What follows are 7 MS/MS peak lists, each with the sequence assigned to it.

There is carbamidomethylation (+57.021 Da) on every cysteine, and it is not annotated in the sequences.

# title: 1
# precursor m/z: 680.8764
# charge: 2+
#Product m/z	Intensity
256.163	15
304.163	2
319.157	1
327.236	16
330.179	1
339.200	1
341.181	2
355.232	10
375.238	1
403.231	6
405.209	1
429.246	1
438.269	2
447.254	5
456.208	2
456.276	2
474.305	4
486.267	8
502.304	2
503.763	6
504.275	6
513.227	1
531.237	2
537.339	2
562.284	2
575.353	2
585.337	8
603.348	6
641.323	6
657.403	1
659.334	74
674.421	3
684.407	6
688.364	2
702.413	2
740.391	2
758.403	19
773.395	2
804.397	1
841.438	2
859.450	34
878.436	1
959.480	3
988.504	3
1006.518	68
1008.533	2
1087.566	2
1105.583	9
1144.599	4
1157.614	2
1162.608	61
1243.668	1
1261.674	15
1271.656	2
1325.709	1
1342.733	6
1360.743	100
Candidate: VVGVFTVPDKDGK, 99%
Elemental formula: C62H101N15O19; Monoisotopic mass: 1359.7398 Da; Precursor mass error: -1.2 ppm; Protein match: Mitochondrial 10-formyltetrahydrofolate dehydrogenase (Aldh1l2, Q8K009); Taxon: Mus musculus
Matched peaks:
b3 256.163
GVF internal 304.163
y3 319.157
a4 327.236
PDK internal 341.181
b4 355.232
VGVF internal 403.231
GVFT internal 405.209
y4-H2O 429.246
y4 447.254
PDKD internal 456.208
a5 474.305
b5 502.304
y9 2+ 503.763
PDKDG internal 513.227
y5 562.284
a6 575.353
b6-H2O 585.337
b6 603.348
y6-H2O 641.323
y6 659.334
a7 674.421
b7-H2O 684.407
b7 702.413
y7-H2O 740.391
y7 758.403
y8-H2O 841.438
y8 859.450
y9-H2O 988.504
y9 1006.518
y10-H2O 1087.566
y10 1105.583
y11-H2O 1144.599
b11 1157.614
y11 1162.608
y12-H2O 1243.668
y12 1261.674
prec 1360.743

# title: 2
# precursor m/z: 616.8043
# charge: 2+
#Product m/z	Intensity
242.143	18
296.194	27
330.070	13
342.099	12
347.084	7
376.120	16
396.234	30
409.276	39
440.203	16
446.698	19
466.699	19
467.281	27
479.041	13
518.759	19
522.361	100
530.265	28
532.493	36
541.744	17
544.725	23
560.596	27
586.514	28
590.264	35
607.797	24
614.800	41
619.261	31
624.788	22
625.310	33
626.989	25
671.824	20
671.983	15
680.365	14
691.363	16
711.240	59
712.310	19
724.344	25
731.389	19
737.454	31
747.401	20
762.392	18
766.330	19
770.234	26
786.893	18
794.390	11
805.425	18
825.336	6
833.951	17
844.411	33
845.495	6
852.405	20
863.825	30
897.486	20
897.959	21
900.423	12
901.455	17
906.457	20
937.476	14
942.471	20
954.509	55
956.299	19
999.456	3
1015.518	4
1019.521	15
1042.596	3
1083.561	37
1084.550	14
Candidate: LPVVISQCGEM, 99%
Elemental formula: C52H89N13O17S2; Monoisotopic mass: 1231.5941 Da; Precursor mass error: -0.0 ppm
Matched peaks:
PVV internal 296.194
b4 409.276
b5 522.361
prec-H2O 2+ 607.797
y6 711.240
b7 737.454
b8 897.486
b9-NH3 937.476
b9 954.509
b10 1083.561

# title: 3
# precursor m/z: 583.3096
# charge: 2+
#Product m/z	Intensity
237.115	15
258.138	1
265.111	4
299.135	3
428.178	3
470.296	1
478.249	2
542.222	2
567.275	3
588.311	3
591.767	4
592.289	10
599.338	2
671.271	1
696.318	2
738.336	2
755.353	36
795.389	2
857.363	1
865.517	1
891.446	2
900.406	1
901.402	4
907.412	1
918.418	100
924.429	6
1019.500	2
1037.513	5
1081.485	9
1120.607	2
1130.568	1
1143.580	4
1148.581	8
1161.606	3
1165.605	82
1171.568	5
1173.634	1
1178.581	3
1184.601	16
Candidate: KLEVEYEQK, 90%
Elemental formula: C52H84N12O18; Monoisotopic mass: 1164.6027 Da; Precursor mass error: +1.7 ppm; Protein match: WW domain-binding protein 11 (Wbp11, Q923D5); Taxon: Mus musculus
Matched peaks:
b4 470.296
y4 567.275
b5 599.338
y5 696.318
y6 795.389
b7 891.446
y7 924.429
b8 1019.500
y8 1037.513
prec 1165.605

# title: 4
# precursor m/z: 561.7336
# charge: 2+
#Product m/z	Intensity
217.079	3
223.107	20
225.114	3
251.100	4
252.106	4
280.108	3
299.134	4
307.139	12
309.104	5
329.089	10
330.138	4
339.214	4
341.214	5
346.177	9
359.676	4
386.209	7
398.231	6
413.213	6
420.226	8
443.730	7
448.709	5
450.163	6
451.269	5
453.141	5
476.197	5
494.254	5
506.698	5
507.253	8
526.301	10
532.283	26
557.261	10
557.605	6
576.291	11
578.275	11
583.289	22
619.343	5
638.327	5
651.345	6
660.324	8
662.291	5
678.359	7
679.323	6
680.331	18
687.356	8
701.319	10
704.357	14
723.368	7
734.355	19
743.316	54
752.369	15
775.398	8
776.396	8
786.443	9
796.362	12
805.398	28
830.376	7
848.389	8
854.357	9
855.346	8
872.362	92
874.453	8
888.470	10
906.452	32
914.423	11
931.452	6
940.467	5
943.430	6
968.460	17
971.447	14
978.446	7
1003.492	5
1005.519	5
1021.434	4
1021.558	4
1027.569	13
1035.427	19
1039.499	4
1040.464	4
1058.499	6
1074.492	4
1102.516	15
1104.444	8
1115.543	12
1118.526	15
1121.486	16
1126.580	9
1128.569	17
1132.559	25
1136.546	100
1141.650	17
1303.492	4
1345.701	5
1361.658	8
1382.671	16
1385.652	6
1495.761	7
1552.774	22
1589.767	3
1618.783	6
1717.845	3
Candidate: SYECYICK, 99%
Elemental formula: C48H71N11O16S2; Monoisotopic mass: 1121.4522 Da; Precursor mass error: +0.4 ppm; Protein match: Zinc finger and BTB domain-containing protein 20 (Zbtb20, Q8K0L9); Taxon: Mus musculus
Matched peaks:
a2 223.107
b2 251.100
y2 307.139
y3 420.226
YEC internal 453.141
y4 583.289
y5 743.316
y6-H2O 854.357
y6-NH3 855.346
y6 872.362
y7 1035.427

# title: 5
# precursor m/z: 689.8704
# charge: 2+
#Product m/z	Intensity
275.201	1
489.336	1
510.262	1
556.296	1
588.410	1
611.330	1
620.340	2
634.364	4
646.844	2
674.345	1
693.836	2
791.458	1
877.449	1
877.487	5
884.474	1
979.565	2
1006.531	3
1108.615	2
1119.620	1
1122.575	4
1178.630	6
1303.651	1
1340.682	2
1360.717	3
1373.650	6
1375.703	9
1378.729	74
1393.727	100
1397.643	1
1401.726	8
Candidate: ASTLESGVPSRFK, 90%
Elemental formula: C60H99N17O20; Monoisotopic mass: 1377.7252 Da; Precursor mass error: +0.7 ppm
Matched peaks:
y5 634.364
y8 877.487
y9 1006.531
y10 1119.620
prec 1378.729

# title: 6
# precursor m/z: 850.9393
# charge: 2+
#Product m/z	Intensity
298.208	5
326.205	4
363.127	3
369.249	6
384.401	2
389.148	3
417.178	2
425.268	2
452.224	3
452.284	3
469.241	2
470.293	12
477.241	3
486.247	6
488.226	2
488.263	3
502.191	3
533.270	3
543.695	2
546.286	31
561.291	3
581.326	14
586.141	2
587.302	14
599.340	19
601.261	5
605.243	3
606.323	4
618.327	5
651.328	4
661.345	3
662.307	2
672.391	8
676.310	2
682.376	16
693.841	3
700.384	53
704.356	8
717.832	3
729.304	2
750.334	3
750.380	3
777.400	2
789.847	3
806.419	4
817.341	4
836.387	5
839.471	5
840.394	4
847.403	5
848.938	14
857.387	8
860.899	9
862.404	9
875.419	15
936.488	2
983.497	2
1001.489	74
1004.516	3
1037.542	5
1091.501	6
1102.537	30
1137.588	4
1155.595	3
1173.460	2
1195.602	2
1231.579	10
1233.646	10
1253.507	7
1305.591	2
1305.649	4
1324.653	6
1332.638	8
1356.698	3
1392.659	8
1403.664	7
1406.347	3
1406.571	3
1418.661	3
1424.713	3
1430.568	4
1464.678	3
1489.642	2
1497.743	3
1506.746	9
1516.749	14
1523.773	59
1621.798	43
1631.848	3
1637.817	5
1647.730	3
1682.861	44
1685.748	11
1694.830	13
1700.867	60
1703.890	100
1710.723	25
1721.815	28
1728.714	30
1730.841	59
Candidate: ALLATETPEASAPGTSGK, 99%
Elemental formula: C72H121N19O28; Monoisotopic mass: 1699.8628 Da; Precursor mass error: +0.7 ppm; Protein match: Ribosomal L1 domain-containing protein 1 (Rsl1d1, Q8BVY0); Taxon: Mus musculus
Matched peaks:
b3 298.208
b4 369.249
b5-H2O 452.284
b5 470.293
y6 546.286
b6-H2O 581.326
b6 599.340
a7 672.391
b7-H2O 682.376
b7 700.384
y8 704.356
y17-H2O 2+ 806.419
y11 1001.489
y12 1102.537
b12-H2O 1137.588
b12 1155.595
y13 1231.579
y14 1332.638
y15 1403.664
b16 1497.743
y16 1516.749
prec 1700.867

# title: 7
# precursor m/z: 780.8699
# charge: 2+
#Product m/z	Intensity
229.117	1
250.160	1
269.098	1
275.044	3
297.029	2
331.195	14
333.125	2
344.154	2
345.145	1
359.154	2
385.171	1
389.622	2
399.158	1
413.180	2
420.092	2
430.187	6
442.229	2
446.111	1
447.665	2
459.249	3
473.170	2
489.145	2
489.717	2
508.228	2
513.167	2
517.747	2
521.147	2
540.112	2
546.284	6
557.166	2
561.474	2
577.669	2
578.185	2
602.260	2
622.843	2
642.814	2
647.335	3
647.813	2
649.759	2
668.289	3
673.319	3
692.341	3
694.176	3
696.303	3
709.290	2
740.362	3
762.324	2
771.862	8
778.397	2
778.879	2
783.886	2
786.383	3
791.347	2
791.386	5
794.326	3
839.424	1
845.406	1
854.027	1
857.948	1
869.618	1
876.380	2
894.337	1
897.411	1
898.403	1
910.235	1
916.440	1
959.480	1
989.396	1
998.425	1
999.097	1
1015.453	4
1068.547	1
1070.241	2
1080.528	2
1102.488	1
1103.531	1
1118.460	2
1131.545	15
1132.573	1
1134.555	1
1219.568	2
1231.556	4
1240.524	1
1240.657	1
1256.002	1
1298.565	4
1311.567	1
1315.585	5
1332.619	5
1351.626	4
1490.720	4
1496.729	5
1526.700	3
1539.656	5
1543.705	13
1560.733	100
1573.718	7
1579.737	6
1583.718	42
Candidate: LDNSPNM[+15.9949]NISQPSK, 90%
Elemental formula: C63H105N19O25S; Monoisotopic mass: 1559.7250 Da; Precursor mass error: +0.2 ppm; Protein match: Nuclear receptor coactivator 3 (Ncoa3, O09000); Taxon: Mus musculus
Matched peaks:
b2 229.117
y3 331.195
b4 430.187
y4-NH3 442.229
y4 459.249
y9 2+ 517.747
y5 546.284
prec-H2O 2+ 771.862
b9-NH3 998.425
b9 1015.453
b10 1102.488
y10 1131.545
y12-NH3 1315.585
y12 1332.619

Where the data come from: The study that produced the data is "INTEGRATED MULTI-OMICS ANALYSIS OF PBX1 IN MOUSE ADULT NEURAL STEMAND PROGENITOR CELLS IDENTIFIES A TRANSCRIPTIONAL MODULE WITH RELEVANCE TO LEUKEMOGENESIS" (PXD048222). Origin (species): Mus musculus. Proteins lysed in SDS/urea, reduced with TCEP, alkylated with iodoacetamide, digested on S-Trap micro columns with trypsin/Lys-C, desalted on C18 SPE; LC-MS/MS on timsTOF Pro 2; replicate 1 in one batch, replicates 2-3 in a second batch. Proteins were subjected to digestion with trypsin. The peptides were measured on timsTOF Pro 2. These are deconvoluted peaks, so an ion of higher charge, the precursor included, can appear at its 1+ m/z.